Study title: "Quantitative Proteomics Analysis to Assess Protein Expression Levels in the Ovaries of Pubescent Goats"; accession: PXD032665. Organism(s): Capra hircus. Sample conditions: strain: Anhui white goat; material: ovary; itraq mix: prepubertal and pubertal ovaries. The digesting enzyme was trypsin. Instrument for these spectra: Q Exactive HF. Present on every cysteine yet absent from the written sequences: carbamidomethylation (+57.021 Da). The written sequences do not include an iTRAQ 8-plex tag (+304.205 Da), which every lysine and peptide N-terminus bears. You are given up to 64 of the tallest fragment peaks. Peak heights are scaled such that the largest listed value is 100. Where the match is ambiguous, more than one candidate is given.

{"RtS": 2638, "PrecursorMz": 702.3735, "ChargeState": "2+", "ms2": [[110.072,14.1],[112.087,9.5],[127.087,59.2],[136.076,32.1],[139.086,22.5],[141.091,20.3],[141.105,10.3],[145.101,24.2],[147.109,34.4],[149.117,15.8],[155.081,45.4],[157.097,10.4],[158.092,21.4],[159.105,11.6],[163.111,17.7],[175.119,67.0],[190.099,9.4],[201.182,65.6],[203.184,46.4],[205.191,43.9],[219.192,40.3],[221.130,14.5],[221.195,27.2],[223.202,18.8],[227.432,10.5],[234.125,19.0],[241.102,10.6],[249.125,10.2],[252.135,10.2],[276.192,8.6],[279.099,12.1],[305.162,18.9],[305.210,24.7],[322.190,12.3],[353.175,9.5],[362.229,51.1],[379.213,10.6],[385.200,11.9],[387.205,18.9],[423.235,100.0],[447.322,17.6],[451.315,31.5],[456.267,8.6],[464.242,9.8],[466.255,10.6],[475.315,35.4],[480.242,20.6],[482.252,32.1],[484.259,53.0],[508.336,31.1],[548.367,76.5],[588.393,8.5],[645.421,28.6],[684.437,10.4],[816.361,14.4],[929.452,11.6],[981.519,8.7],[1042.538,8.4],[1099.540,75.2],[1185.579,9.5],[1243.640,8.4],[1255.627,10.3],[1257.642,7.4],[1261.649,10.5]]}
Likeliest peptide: GLIDYDTFR
Estimated confidence: confident
Precursor mass error: -5.3 ppm
Explained intensity: 28%
Bonds covered: 6 of 8
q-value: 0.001
Order not fixed by the main ion series: D4-D6
Peak annotations: 112.087 = Imm-R-NH3, 136.076 = Imm-Y, 158.092 = y1-NH3, 175.119 = y1, 305.162 = y2-NH3, 305.210 = intact tag, 322.190 = y2, 362.229 = b1, 423.235 = y3, 447.322 = a2, 475.315 = b2, 588.393 = b3, 816.361 = y6, 929.452 = y7, 981.519 = b6, 1042.538 = y8